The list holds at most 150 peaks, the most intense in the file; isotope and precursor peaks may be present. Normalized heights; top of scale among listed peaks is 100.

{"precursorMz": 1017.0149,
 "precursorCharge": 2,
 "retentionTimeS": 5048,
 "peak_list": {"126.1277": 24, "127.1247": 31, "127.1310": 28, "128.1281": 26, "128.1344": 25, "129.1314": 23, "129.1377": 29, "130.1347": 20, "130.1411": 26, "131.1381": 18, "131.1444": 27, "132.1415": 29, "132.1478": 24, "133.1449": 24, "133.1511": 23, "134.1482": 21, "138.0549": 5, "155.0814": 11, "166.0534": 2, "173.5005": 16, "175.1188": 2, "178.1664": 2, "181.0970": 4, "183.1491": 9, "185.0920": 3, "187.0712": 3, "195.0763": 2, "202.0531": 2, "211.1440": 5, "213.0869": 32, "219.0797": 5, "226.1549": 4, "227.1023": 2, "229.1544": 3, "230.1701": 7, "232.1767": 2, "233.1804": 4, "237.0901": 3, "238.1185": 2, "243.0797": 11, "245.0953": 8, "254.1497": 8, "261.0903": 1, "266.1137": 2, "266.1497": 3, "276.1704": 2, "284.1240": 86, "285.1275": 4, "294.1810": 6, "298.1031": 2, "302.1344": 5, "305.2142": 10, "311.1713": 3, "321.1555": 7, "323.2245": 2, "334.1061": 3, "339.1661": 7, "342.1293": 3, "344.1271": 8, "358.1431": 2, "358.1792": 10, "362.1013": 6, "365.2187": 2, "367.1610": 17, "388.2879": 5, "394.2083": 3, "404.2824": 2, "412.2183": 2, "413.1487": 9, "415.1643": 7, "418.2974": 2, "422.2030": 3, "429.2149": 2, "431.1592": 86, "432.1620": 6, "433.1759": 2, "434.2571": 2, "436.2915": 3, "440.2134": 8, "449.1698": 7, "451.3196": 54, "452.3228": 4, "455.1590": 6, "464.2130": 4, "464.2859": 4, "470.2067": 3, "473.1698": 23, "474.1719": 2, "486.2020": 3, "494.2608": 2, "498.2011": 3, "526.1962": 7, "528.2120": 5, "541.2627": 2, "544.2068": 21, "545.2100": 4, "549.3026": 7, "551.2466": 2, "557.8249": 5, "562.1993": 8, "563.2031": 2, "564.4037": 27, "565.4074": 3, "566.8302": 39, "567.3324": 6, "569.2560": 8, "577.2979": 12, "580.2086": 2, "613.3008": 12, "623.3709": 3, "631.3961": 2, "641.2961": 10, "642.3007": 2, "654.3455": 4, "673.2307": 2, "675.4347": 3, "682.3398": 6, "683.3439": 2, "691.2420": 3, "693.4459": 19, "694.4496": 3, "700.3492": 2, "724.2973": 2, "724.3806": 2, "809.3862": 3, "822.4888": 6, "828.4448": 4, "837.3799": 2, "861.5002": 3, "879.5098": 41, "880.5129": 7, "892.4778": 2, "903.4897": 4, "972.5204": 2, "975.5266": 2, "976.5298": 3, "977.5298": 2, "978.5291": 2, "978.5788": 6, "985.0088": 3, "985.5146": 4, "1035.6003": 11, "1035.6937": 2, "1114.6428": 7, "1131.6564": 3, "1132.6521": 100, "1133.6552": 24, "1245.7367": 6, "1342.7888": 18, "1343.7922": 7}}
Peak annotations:
ion	m/z
y1+	451.3196
y2+	564.4037
y3+	693.4459
y4+	822.4888
y5+	879.5098
y6+	978.5788
y7+	1035.6003
y8+	1132.6521
y8++	566.8302
y9+	1245.7367
y9++	623.3709
y10+	1342.7888
b2+	261.0903
b3+	358.1431
b4+	473.1698
b5+	544.2068
b6+	691.2420
y3-H2O+	675.4347
y5-H2O+	861.5002
y8-H2O+	1114.6428
y8-H2O++	557.8249
b2-H2O+	243.0797
b4-H2O+	455.1590
b5-H2O+	526.1962
b6-H2O+	673.2307
b7-CH4SO+	724.2973
b8-CH4SO+	837.3799
int(PG)	155.0814
int(PL-CO)	183.1491
int(PD-CO)	185.0920
int(DA)	187.0712
int(PL)	211.1440
int(PD)	213.0869
int(AM[Oxidation])	219.0797
int(M[Oxidation]P)	245.0953
int(PGV)	254.1497
int(PDA)	284.1240
int(PGVG)	311.1713
int(DAM[Oxidation])	334.1061
int(MPD)	344.1271
int(M[Oxidation]PL)	358.1792
int(PLPG)	365.2187
int(MPDA)	415.1643
int(AM[Oxidation]PL)	429.2149
int(PDAM[Oxidation])	431.1592
int(PGVGE)	440.2134
int(PLPGV)	464.2859
int(PDAM[Oxidation]P)	528.2120
int(PGVGEE)	569.2560
int(PDAM[Oxidation]PL)	641.2961
tag ion	305.2142
reporter ion	126.1277
reporter ion	127.1247
reporter ion	127.1310
reporter ion	128.1281
reporter ion	128.1344
reporter ion	129.1314
reporter ion	129.1377
reporter ion	130.1347
reporter ion	130.1411
reporter ion	131.1381
reporter ion	131.1444
reporter ion	132.1415
reporter ion	132.1478
reporter ion	133.1449
reporter ion	133.1511
reporter ion	134.1482
int(PDA) 13C	285.1275
int(PDAM[Oxidation]) 13C	432.1620
y1+ 13C	452.3228
b4+ 13C	474.1719
b5+ 13C	545.2100
y2+ 13C	565.4074
y8++ 13C	567.3324
int(PDAM[Oxidation]PL) 13C	642.3007
y3+ 13C	694.4496
y5+ 13C	880.5129
y8+ 13C	1133.6552
y10+ 13C	1343.7922
ID: [Acetyl]-SMPDAM[Oxidation]PLPGVGEELK[TMTpro] [99%]
Modifications: acetylation on the N-terminus, oxidation on M6 and a TMTpro tag on K16; Chemical formula: C82[13C]7H146N18[15N]2O29S2; Calculated mass: 2032.0182 Da; Precursor mass error: -1.4 ppm; Intensity explained: 82%; Bonds covered: 14 of 15; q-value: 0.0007; Source protein: Adenosylhomocysteinase-like 1 (Ahcyl1, A0A8L2UQN5); Location: 2-17; Taxon: Rattus norvegicus; Residues the ladder does not order: S1-M2

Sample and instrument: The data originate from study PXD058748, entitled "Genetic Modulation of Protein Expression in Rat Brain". Organism(s): Rattus norvegicus. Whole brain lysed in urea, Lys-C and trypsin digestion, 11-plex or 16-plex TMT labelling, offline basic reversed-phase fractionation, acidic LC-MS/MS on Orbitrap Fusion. Experimental condition: material: whole brain. The proteins were cleaved with trypsin. The peptide ions were fragmented by HCD; the mass spectrometer was Orbitrap Fusion.